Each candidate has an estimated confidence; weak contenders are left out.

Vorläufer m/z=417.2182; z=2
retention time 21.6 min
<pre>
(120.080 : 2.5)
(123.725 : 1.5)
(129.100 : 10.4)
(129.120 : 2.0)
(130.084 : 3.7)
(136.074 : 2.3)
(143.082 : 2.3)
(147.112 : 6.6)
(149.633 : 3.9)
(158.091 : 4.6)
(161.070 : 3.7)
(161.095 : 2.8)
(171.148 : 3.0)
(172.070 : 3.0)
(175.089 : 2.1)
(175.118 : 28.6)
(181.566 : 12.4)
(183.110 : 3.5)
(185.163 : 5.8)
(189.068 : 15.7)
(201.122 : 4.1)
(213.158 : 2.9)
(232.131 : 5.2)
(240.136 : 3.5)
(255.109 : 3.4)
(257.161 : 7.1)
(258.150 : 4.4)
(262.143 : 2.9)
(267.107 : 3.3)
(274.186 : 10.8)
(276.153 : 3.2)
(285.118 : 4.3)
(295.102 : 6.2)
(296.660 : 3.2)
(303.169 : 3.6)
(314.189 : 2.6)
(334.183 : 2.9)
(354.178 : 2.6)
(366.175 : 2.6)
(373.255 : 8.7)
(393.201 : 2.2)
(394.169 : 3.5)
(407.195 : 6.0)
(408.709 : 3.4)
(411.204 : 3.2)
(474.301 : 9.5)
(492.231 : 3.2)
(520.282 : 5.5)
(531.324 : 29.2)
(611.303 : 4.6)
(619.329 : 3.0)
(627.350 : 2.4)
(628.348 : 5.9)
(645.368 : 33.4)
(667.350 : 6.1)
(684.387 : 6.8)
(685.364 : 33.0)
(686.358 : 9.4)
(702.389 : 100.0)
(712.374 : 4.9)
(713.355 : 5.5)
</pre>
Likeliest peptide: MGNGTVVR
How sure: 0.99
Chemical formula: C33H60N12O11S
Mass error: -0.8 ppm
Share of listed intensity explained: 62%
Backbone bonds with an ion: 7 of 7
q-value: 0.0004
Order not fixed by the main ion series: none
Peak labels: y1-17 (158.091), int GN (172.070), y1 (175.118), int TV-18 (183.110), b2 (189.068), int TV (201.122), y2-17 (257.161), y2 (274.186), y3 (373.255), p-17^2 (408.709), y4 (474.301), y5 (531.324), y6-18 (627.350), y6-17 (628.348), y6 (645.368), y7-17 (685.364), y7 (702.389)

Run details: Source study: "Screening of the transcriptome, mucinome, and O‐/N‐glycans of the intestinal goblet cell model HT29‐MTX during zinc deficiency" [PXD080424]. The specimen is from Homo sapiens. The sample was digested using trypsin. Spectra were acquired by HCD fragmentation; the instrument was Orbitrap Eclipse.